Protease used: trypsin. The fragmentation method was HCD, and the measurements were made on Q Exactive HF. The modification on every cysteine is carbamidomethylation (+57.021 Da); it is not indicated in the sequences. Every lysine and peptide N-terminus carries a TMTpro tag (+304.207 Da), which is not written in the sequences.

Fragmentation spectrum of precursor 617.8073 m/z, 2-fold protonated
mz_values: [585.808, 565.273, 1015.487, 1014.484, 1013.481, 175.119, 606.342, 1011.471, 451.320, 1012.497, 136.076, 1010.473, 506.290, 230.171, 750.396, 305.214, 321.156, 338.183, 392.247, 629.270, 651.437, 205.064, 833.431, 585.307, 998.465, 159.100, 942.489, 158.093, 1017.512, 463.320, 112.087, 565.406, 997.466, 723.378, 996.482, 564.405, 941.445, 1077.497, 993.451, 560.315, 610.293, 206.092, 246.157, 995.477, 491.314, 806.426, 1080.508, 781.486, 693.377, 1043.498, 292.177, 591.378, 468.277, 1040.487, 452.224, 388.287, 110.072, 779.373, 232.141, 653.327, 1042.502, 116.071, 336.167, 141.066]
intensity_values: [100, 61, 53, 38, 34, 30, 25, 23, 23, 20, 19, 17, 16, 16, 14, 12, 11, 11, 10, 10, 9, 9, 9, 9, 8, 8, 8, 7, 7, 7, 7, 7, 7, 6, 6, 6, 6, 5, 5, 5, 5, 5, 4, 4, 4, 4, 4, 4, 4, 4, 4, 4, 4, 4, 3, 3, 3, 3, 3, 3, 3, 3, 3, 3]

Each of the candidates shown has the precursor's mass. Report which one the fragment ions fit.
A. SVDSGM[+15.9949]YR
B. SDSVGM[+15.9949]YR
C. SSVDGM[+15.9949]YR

A
b and y ion matches: 8 for A, 6 for B and 5 for C.

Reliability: 0.99
Peak labels:
175.119	y1
338.183	y2
629.270	y5
392.247	b1
491.314	b2
606.342	b3
693.377	b4
750.396	b5
158.093	y1-NH3
321.156	y2-NH3
565.273	y5-CH4SO
779.373	y7-CH4SO
833.431	b6-CH4SO
463.320	a2
585.808	prec-CH4SO^2
112.087	R-NH3 immonium
136.076	Y immonium
305.214	intact tag